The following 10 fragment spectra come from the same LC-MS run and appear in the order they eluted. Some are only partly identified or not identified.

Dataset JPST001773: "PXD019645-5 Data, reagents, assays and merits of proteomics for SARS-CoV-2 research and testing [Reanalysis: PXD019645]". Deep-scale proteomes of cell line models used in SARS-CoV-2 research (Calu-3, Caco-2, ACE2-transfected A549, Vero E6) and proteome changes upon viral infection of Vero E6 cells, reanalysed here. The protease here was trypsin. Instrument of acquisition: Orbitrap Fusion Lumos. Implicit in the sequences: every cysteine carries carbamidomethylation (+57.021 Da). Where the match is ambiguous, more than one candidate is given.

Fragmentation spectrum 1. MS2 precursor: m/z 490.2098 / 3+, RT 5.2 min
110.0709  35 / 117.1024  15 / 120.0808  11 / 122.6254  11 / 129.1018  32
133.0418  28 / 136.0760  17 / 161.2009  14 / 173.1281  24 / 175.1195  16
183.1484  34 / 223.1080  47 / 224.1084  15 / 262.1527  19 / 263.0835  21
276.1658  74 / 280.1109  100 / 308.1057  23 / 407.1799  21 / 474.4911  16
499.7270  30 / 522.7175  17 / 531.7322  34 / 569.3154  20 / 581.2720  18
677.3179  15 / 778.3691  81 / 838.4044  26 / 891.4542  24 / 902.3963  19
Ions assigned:
  175.12 y1 +R
  262.15 y2 +S
  569.32 y5 +GHL
  531.73 y9^2
  581.27 y10^2 +V
  308.11 b2 +CF
  407.18 b3 +V
  499.73 y9-CH4SO^2
  522.72 y9-H2O^2
  133.04 a1
  280.11 a2
  110.07 immonium H
  120.08 immonium F
Leading candidate: CFVCGEM(ox)GHLSR (90%)
Mods: oxidation on M7 | Molecular formula: C59H93N19O19S3 | Backbone bonds with an ion: 5 of 11

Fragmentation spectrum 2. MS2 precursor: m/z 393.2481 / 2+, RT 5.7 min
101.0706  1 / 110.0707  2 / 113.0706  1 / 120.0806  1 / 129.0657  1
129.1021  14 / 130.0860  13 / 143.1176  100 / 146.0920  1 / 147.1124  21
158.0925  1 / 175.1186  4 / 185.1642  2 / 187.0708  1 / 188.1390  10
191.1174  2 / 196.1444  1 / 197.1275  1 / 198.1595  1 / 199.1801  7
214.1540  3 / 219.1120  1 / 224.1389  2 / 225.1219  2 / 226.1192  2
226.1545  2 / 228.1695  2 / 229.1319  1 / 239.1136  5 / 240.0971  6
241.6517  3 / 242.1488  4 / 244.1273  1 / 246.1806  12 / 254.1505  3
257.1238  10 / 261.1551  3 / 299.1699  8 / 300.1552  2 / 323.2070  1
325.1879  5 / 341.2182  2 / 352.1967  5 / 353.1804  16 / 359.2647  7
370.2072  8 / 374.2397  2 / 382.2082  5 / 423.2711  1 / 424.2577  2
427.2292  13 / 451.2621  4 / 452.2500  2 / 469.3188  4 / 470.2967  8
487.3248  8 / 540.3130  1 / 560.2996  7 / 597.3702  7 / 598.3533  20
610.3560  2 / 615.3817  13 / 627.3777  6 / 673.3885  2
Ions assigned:
  147.11 y1 +K
  359.26 y3 +VL
  487.32 y4 +Q
  615.38 y5 +Q
  299.17 b3 +GIQ
  427.23 b4 +Q
  129.10 y1-H2O
  130.09 y1-NH3
  470.30 y4-NH3
  598.35 y5-NH3
  143.12 a2
  214.15 internal-IQ-CO
  242.15 internal-IQ
  257.12 internal-QQ
  341.22 internal-QVL
  370.21 internal-IQQ
  101.07 immonium Q
Leading candidate: GIQQVLK (65%) / anything else (35%)

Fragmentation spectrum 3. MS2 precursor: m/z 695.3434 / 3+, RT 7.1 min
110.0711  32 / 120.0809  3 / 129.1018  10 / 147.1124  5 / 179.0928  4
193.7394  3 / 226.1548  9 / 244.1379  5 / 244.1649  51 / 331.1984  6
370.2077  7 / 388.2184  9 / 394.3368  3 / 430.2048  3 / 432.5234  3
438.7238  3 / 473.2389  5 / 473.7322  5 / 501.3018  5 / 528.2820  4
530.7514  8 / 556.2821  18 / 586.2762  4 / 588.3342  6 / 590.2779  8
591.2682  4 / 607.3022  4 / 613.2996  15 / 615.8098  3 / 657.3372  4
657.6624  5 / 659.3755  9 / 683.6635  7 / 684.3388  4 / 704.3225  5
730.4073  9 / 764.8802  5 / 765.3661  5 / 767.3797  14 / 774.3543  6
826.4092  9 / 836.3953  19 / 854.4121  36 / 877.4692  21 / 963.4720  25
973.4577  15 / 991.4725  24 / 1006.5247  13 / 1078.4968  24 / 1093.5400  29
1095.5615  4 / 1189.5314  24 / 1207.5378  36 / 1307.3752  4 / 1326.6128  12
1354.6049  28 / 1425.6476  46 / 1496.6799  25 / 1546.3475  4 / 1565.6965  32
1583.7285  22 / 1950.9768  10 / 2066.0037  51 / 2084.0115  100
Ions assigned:
  147.11 y1 +K
  244.16 y2 +P
  331.20 y3 +S
  388.22 y4 +G
  501.30 y5 +I
  588.33 y6 +S
  659.38 y7 +A
  730.41 y8 +A
  877.47 y9 +F
  1006.52 y10 +E
  1093.54 y11 +S
  615.81 y12^2 +H
  764.88 y16^2
  556.28 b5
  613.30 b6 +G
  767.38 b8 +PG
  854.41 b9 +S
  991.47 b10 +H
  1078.50 b11 +S
  1207.54 b12 +E
  1354.60 b13 +F
  1425.65 b14 +A
  1496.68 b15 +A
  1583.73 b16 +S
  129.10 y1-H2O
  226.15 y2-H2O
  370.21 y4-H2O
  607.30 y12-NH3^2
  1950.98 y20-H2O
  836.40 b9-H2O
  973.46 b10-H2O
  530.75 b11-H2O^2
  1189.53 b12-H2O
  704.32 b14-H2O^2
  1565.70 b16-H2O
  244.14 a2
  826.41 a9
  963.47 a10
  1326.61 a13
  2084.01 precursor
  110.07 immonium H
  120.08 immonium F
Leading candidate: DRNGIGPGSHSEFAASIGSPK (99%)
Mods: none | Molecular formula: C88H138N28O31 | Backbone bonds with an ion: 15 of 20

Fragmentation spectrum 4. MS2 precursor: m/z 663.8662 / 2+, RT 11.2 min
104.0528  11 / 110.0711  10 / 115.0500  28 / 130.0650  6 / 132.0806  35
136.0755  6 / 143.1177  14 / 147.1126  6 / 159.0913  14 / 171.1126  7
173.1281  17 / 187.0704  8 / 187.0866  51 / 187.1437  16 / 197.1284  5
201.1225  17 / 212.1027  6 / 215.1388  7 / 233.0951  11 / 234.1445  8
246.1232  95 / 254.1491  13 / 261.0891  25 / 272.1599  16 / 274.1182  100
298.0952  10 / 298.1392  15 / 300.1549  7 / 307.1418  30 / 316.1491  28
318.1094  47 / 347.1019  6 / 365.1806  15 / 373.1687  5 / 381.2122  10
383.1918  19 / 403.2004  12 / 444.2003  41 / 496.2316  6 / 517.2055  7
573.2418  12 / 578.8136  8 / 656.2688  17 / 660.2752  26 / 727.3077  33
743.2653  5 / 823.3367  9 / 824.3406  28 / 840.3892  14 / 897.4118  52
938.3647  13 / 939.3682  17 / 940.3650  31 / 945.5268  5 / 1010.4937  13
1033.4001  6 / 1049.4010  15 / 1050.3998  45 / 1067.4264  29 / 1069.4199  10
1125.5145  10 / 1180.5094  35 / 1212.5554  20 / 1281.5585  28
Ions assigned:
  147.11 y1 +K
  234.14 y2 +S
  945.53 y8
  578.81 y10^2 +PN
  171.11 b2 +AV
  365.18 b4-NH3
  143.12 a2
Leading candidate: AVPNLEELNISK (90%)
Mods: none | Molecular formula: C58H99N15O20 | Backbone bonds with an ion: 4 of 11

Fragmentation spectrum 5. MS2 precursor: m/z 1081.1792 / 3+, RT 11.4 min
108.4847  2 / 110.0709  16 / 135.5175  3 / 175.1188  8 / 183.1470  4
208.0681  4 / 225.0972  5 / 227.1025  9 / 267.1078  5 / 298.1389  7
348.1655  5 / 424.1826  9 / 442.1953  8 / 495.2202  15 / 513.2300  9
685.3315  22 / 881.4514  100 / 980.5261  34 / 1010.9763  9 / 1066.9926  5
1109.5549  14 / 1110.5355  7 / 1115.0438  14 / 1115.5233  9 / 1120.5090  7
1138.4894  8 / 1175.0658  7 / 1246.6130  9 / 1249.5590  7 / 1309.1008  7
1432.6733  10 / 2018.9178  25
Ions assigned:
  175.12 y1 +R
  685.33 y5
  881.45 y7 +PV
  980.53 y8 +V
  1109.55 y9 +E
  1246.61 y10 +H
  1432.67 y12 +GE
  2018.92 y17
  1115.04 y19^2 +PL
  442.20 b5
  513.23 b6 +A
  1110.54 b11
  1066.99 b20^2
  1175.07 y20-NH3^2
  424.18 b5-H2O
  495.22 b6-H2O
  225.10 internal-SH
  227.10 internal-PE
  267.11 internal-EH
  298.14 internal-PEA
  110.07 immonium H
Leading candidate: SGPEAALYSHPLPESCLGEHEVPVPSYYR (90%)
Mods: only the fixed ones | Molecular formula: C145H213N37O46S | Backbone bonds with an ion: 12 of 28

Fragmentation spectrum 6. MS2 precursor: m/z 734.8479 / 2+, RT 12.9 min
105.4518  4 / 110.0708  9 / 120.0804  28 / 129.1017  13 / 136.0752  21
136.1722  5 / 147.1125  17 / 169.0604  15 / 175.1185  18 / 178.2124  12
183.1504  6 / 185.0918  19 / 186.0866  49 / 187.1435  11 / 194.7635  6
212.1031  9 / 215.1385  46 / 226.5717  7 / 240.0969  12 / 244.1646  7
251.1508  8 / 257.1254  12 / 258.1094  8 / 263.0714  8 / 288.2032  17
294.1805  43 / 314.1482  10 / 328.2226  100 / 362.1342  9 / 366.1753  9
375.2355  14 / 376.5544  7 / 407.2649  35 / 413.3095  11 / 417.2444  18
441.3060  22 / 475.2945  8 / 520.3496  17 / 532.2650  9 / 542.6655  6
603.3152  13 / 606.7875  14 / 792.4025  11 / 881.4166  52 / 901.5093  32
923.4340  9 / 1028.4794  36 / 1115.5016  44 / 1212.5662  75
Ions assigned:
  175.12 y1 +R
  288.20 y2 +L
  417.24 y3 +E
  532.27 y4 +D
  603.32 y5 +A
  881.42 y7 +FM
  1028.48 y8 +F
  1115.50 y9 +S
  1212.57 y10 +P
  606.79 y10^2
  186.09 b2 +AN
  257.13 b3 +A
  169.06 b2-NH3
  240.10 b3-NH3
  185.09 internal-PS
  120.08 immonium F
Leading candidate: ANAPSFFMADELR (99%)
Mods: none | Molecular formula: C65H97N17O20S | Backbone bonds with an ion: 10 of 12

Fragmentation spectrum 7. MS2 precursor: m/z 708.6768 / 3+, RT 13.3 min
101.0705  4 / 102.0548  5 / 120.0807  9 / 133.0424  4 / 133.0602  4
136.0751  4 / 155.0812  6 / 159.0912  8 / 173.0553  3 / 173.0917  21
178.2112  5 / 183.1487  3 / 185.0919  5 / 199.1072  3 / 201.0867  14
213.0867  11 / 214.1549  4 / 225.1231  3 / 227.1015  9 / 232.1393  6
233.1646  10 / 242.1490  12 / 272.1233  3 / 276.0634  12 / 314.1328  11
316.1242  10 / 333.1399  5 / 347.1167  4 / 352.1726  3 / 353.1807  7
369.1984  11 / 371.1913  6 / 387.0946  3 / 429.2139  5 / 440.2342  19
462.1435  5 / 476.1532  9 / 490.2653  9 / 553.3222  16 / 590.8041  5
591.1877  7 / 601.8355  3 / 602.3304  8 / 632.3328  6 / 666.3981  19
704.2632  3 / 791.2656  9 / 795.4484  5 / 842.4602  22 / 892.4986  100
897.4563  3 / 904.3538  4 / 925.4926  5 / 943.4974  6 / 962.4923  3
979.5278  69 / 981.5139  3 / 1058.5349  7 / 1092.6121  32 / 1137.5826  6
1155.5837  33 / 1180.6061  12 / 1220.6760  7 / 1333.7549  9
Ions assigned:
  232.14 y2 +GR
  369.20 y3 +H
  440.23 y4 +A
  553.32 y5 +L
  666.40 y6 +L
  795.45 y7 +E
  892.50 y8 +P
  979.53 y9 +S
  490.27 y9^2
  1092.61 y10 +I
  1220.68 y11 +Q
  1333.75 y12 +L
  201.09 b2 +AE
  476.15 b4 +DC
  791.27 b6 +WE
  904.35 b7 +L
  352.17 y3-NH3
  962.49 y9-NH3
  601.84 y11-H2O^2
  602.33 y11-NH3^2
  173.09 a2
  185.09 internal-SP
  199.11 internal-PE-CO
  214.15 internal-LQ-CO
  227.10 internal-PE
  242.15 internal-LQ
  276.06 internal-DC
  314.13 internal-SPE
  347.12 internal-CW
  353.18 internal-ELQ-H2O
  371.19 internal-ELQ
  429.21 internal-WEL
  462.14 internal-DCW
  591.19 internal-EDCW
  101.07 immonium Q
  102.05 immonium E
  133.04 immonium C(cam)
  159.09 immonium W
Leading candidate: AEDCWELQISPELLAHGR (99%)
Mods: only the fixed ones | Molecular formula: C92H142N26O30S | Backbone bonds with an ion: 13 of 17

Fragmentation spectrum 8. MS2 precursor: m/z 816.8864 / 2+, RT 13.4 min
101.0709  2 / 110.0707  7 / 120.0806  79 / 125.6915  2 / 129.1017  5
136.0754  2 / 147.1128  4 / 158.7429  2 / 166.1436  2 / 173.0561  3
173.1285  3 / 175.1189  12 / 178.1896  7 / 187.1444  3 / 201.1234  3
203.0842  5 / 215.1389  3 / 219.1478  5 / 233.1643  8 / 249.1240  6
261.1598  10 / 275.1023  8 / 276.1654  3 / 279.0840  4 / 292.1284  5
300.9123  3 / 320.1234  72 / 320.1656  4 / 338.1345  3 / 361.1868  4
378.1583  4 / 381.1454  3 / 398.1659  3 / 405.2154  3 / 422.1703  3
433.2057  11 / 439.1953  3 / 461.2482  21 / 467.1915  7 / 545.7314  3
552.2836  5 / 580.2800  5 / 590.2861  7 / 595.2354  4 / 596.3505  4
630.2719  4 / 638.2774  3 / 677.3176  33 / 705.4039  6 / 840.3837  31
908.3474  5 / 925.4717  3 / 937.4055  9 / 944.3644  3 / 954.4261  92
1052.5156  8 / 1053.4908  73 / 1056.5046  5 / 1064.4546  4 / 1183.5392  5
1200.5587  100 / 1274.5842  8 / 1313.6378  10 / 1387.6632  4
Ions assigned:
  175.12 y1 +R
  276.17 y2 +T
  461.25 y4 +GQ
  590.29 y5 +E
  677.32 y6 +S
  840.38 y7 +Y
  954.43 y8 +N
  1053.49 y9 +V
  1200.56 y10 +F
  1313.64 y11 +I
  173.06 b2 +DG
  320.12 b3 +F
  433.21 b4 +I
  580.28 b5 +F
  937.41 y8-NH3
  1183.54 y10-NH3
  292.13 a3
  552.28 a5
  233.16 internal-FI-CO
  261.16 internal-FI
  361.19 internal-FVN
  101.07 immonium Q
  120.08 immonium F
  136.08 immonium Y
Leading candidate: DGFIFVNYSEGQTR (99%)
Mods: none | Molecular formula: C73H105N19O24 | Backbone bonds with an ion: 11 of 13

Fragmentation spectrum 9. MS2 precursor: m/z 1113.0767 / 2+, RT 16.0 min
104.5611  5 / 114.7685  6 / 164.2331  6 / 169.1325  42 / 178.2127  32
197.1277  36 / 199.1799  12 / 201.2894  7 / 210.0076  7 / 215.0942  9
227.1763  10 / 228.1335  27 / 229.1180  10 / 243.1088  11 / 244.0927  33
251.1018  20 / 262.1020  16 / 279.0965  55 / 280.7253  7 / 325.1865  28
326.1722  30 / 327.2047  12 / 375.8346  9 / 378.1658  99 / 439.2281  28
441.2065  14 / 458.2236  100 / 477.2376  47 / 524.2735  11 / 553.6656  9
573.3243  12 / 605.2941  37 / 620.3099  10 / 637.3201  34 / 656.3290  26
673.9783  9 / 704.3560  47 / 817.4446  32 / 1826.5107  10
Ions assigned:
  262.10 y2 +EN
  458.22 y4 +PV
  656.33 y6 +PT
  279.10 b2 +DY
  378.17 b3 +V
  477.24 b4 +V
  605.29 b5 +Q
  704.36 b6 +V
  817.44 b7 +I
  244.09 y2-H2O
  441.21 y4-NH3
  251.10 a2
  169.13 internal-PV-CO
  197.13 internal-PV
  228.13 internal-VQ
  229.12 internal-VE
  243.11 internal-QN
  325.19 internal-QPV
  326.17 internal-PVE
  327.20 internal-VVQ
  439.23 internal-PVQN
  524.27 internal-PTPVE
Leading candidate: DYVVQVIVSQPVQNPTPVEN (90%)
Mods: none | Molecular formula: C99H157N25O33 | Backbone bonds with an ion: 9 of 19

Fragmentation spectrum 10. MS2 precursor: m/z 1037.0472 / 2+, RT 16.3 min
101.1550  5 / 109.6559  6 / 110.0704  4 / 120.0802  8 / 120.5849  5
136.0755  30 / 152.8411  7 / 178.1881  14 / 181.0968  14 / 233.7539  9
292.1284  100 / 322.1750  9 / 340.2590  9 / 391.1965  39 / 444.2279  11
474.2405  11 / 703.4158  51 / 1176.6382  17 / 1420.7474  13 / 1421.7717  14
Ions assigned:
  703.42 y6
  1176.64 y10
  1420.75 y12 +PF
  292.13 b2 +YQ
  391.20 b3 +V
  120.08 immonium F
  136.08 immonium Y
Leading candidate: YQVVYPFPTFQPAFQLK (90%)
Mods: none | Molecular formula: C104H145N21O24 | Backbone bonds with an ion: 5 of 16